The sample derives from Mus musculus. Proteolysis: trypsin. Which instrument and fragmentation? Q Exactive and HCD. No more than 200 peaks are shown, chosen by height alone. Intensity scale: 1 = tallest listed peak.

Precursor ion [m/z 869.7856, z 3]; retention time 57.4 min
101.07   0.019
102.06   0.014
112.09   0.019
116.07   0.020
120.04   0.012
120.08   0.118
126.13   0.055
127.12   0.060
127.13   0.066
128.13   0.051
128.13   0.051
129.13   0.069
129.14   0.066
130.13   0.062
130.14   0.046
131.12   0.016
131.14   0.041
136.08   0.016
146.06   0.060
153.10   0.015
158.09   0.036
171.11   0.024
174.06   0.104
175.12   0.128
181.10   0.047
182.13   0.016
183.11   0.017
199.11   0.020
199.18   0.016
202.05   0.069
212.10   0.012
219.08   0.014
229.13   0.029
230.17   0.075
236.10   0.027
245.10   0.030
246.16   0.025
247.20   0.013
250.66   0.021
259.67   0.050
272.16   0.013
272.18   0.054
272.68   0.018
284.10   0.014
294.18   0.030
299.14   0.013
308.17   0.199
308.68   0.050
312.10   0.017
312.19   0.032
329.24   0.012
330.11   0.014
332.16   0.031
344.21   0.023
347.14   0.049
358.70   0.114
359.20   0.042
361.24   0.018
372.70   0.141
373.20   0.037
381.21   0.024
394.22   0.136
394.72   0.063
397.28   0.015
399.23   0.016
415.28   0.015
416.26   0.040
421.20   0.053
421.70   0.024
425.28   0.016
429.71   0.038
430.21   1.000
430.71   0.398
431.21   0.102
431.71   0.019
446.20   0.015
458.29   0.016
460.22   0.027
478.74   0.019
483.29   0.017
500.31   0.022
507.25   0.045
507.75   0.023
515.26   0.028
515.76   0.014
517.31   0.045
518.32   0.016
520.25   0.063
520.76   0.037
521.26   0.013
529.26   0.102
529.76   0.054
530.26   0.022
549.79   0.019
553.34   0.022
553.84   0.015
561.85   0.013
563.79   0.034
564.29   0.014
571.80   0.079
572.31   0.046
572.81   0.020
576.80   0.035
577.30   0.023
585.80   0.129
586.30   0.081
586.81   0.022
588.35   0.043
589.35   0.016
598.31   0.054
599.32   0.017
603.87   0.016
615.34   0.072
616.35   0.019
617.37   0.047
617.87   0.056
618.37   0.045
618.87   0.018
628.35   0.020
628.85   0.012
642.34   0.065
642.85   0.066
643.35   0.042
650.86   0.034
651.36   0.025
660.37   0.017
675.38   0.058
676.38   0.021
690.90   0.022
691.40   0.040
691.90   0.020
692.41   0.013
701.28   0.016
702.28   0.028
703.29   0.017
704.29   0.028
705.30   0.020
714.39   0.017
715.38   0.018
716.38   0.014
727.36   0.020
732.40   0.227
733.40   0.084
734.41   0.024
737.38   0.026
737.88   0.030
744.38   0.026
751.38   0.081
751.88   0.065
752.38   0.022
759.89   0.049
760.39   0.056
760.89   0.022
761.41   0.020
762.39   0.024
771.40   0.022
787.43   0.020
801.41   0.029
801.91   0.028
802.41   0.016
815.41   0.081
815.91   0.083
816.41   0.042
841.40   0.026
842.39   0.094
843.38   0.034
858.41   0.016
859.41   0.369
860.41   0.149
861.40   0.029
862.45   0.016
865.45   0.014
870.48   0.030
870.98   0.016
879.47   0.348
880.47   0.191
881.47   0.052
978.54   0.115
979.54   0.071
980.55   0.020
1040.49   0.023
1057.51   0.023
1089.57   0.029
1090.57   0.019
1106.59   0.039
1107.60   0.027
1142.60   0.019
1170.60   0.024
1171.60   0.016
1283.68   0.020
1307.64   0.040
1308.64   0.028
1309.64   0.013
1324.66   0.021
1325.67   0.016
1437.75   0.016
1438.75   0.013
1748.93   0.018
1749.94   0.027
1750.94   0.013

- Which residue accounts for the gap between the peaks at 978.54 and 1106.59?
  The gap equals 128.05 and corresponds to glutamine (Q), which has a residue mass of 128.06.

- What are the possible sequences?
  [TMT6plex]-NRDEDPTLLW[Dioxidation]QVFGSATGLAR
ID confidence: 90%

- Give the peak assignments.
  - 101.07: imm(Q)
- 102.06: imm(E)
- 112.09: imm(R-NH3)
- 120.08: imm(F)
- 126.13: tag reporter
- 127.12: tag reporter
- 127.13: tag reporter
- 128.13: tag reporter
- 128.13: tag reporter
- 129.13: tag reporter
- 129.14: tag reporter
- 130.13: tag reporter
- 130.14: tag reporter
- 131.14: tag reporter
- 158.09: y(1)-NH3
- 171.11: internal GL
- 175.12: y(1)
- 181.10: internal PT-H2O
- 199.11: internal PT
- 229.13: y(2)-NH3
- 230.17: whole tag
- 246.16: y(2)
- 250.66: b(2)++
- 272.16: internal TGL
- 294.18: internal PTL-H2O
- 308.17: b(3)++
- 308.68: b(3)++ isotope
- 312.19: internal PTL
- 332.16: internal LW[Dioxidation]
- 344.21: b(1)
- 347.14: internal W[Dioxidation]Q
- 372.70: b(4)++
- 373.20: b(4)++ isotope
- 399.23: y(4)-NH3
- 416.26: y(4)
- 421.20: b(5)-H2O++
- 421.70: b(5)-H2O++ isotope
- 425.28: internal PTLL
- 430.21: b(5)++
- 430.71: b(5)++ isotope
- 431.21: b(5)++ 2nd isotope
- 431.71: b(5)++ 3rd isotope
- 446.20: internal W[Dioxidation]QV
- 460.22: internal LW[Dioxidation]Q
- 478.74: b(6)++
- 483.29: b(2)-NH3
- 500.31: b(2)
- 517.31: y(5)
- 520.25: b(7)-H2O++
- 520.76: b(7)-H2O++ isotope
- 521.26: b(7)-H2O++ 2nd isotope
- 529.26: b(7)++
- 529.76: b(7)++ isotope
- 530.26: b(7)++ 2nd isotope
- 576.80: b(8)-H2O++
- 577.30: b(8)-H2O++ isotope
- 585.80: b(8)++
- 586.30: b(8)++ isotope
- 586.81: b(8)++ 2nd isotope
- 588.35: y(6)
- 589.35: y(6) isotope
- 598.31: b(3)-NH3
- 599.32: b(3)-NH3 isotope
- 615.34: b(3)
- 642.34: b(9)++
- 642.85: b(9)++ isotope
- 643.35: internal PTLLW[Dioxidation]
- 675.38: y(7)
- 676.38: y(7) isotope
- 714.39: y(8)-H2O
- 715.38: y(8)-NH3
- 716.38: y(8)-NH3 isotope
- 727.36: b(4)-NH3
- 732.40: y(8)
- 733.40: y(8) isotope
- 734.41: y(8) 2nd isotope
- 744.38: b(4)
- 751.38: b(10)++
- 751.88: b(10)++ isotope
- 752.38: b(10)++ 2nd isotope
- 771.40: internal PTLLW[Dioxidation]Q
- 815.41: b(11)++
- 815.91: b(11)++ isotope
- 816.41: b(11)++ 2nd isotope
- 841.40: b(5)-H2O
- 842.39: b(5)-NH3
- 843.38: b(5)-NH3 isotope
- 859.41: b(5)
- 860.41: b(5) isotope
- 862.45: y(9)-NH3
- 879.47: y(9)
- 880.47: y(9) isotope
- 881.47: y(9) 2nd isotope
- 978.54: y(10)
- 979.54: y(10) isotope
- 980.55: y(10) 2nd isotope
- 1040.49: b(7)-NH3
- 1057.51: b(7)
- 1089.57: y(11)-NH3
- 1090.57: y(11)-NH3 isotope
- 1106.59: y(11)
- 1107.60: y(11) isotope
- 1142.60: a(8)
- 1170.60: b(8)
- 1171.60: b(8) isotope
- 1283.68: b(9)
- 1307.64: y(12)-NH3
- 1308.64: y(12)-NH3 isotope
- 1309.64: y(12)-NH3 2nd isotope
- 1324.66: y(12)
- 1325.67: y(12) isotope
- 1437.75: y(13)
- 1438.75: y(13) isotope
- 1748.93: y(16)
- 1749.94: y(16) isotope
- 1750.94: y(16) 2nd isotope

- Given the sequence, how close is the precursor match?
  Theoretical m/z = 869.7837, thus error = +2.2 ppm.

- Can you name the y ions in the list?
  y1, y2, y4, y5, y6, y7, y8, y9, y10, y11, y12, y13 and y16.

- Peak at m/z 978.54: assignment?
  m/z 978.54 is y(10): the last 10 residues (VFGSATGLAR), charge 1+.